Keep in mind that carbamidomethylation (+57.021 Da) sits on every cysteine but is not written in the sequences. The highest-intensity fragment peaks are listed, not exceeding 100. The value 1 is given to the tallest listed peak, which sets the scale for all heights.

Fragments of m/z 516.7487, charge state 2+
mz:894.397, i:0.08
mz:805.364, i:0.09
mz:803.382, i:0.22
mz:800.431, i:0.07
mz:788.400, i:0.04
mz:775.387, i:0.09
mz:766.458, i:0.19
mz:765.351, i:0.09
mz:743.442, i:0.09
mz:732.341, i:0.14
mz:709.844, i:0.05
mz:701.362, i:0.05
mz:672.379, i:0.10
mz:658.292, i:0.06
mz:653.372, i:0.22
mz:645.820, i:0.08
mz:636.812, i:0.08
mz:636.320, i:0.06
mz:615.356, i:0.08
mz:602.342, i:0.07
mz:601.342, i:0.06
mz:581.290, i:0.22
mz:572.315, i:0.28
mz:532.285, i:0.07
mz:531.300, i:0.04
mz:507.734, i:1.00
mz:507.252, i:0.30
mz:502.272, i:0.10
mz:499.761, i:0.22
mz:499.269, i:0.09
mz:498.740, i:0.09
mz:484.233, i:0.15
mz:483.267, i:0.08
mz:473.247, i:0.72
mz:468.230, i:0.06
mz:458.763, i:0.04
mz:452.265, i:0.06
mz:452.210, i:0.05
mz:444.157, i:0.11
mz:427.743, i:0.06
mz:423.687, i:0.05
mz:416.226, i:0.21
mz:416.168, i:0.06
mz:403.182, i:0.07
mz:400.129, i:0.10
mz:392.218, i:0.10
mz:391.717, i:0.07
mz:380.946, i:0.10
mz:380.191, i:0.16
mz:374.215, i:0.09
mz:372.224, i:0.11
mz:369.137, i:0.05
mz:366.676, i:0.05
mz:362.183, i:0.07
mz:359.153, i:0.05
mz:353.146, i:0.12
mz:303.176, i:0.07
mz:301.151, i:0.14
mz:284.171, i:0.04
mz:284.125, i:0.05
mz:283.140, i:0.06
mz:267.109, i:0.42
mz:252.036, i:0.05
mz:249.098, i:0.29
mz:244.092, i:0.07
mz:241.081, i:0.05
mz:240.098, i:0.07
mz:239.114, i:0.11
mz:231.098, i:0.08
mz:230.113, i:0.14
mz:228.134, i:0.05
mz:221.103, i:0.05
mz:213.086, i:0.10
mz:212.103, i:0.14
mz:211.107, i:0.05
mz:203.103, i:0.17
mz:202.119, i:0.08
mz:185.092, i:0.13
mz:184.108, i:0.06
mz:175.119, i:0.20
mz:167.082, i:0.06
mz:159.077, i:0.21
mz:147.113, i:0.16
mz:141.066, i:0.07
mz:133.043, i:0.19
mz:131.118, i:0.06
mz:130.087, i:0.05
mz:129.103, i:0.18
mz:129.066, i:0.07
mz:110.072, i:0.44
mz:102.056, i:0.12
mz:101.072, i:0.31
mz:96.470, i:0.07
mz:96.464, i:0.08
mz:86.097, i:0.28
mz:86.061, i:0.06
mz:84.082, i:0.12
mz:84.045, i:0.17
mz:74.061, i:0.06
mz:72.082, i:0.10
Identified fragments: y1 +R 175.119; y4 +PSG 416.226; y5 +G 473.247; y6 +V 572.315; y7 +C 732.341; y7++ 366.676; y8 +A 803.382; b2 +QT 230.113; b3 +A 301.151; b2-H2O 212.103; b2-NH3 213.086; b3-H2O 283.140; b3-NH3 284.125; b4-NH3 444.157; a1 101.072; a2 202.119; imm V 72.082; imm T 74.061; imm Q-NH3 84.045; imm C(cam) 133.043
Hits:
  QTACVGPSGR (prob. 99%)
PTMs: only the fixed ones
Formula: C40H69N15O15S
Mass error: +1.0 ppm
Explained intensity: 27%
Bond coverage: 6 of 9
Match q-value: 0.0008
Taxon: Pristionchus pacificus
Measured neutral mass: 1031.483 Da
Order not fixed by the main ion series: Q1-T2, P7-G9

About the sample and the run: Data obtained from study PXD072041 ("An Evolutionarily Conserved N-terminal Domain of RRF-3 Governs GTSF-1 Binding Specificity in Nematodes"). Organisms in this study: Caenorhabditis briggsae and Pristionchus pacificus. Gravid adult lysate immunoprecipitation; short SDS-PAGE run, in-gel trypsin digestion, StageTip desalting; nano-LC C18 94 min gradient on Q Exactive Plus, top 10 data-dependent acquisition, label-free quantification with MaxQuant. The sample: material: whole animals (gravid adults); genotype: wild type; treatment: IgG control (rabbit IgG); time: adult; extract: immunoprecipitation. Digestion: trypsin. Spectra were recorded on Q Exactive Plus using HCD fragmentation.